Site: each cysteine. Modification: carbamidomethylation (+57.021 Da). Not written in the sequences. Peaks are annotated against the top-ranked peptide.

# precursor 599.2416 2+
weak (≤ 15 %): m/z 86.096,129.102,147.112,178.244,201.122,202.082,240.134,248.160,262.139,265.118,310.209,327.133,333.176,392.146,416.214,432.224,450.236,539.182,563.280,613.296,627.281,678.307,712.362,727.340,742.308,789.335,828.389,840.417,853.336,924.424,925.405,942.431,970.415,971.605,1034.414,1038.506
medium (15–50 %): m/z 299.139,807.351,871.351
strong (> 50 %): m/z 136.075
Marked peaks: 147.11: y1 +K, 262.14: y2 +D, 333.18: y3 +A, 627.28: y5 +FM(+15.99), 742.31: y6 +D, 871.35: y7 +E, 1034.41: y8 +Y, 327.13: b2 +YY, 129.10: y1-H2O, 416.21: y4-CH4SO, 563.28: y5-CH4SO, 678.31: y6-CH4SO, 807.35: y7-CH4SO, 853.34: y7-H2O, 970.42: y8-CH4SO, 299.14: a2, 392.15: internal EDF, 539.18: internal EDFM(+15.99), 136.08: imm(Y)
First choice: YYEDFM(+15.99)ADK (99%)
Calculated monoisotopic mass: 1196.4696 Da
Error: -0.8 ppm
Explained intensity: 71%
Backbone bonds with an ion: 7 of 8
Stretches of unproven order: F5-M6

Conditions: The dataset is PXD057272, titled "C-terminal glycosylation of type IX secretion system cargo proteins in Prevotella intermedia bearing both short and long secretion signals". Sampled organism(s): Prevotella intermedia ATCC 25611 = DSM 20706. Conditions of this sample: strain: ATCC 25611; medium: brain-heart infusion and tryptic soy broth with hemin, vitamin K and cysteine; time: 24 h growth. Protein digestion was performed with trypsin. The mass spectrometer used for acquisition was Orbitrap Fusion Lumos.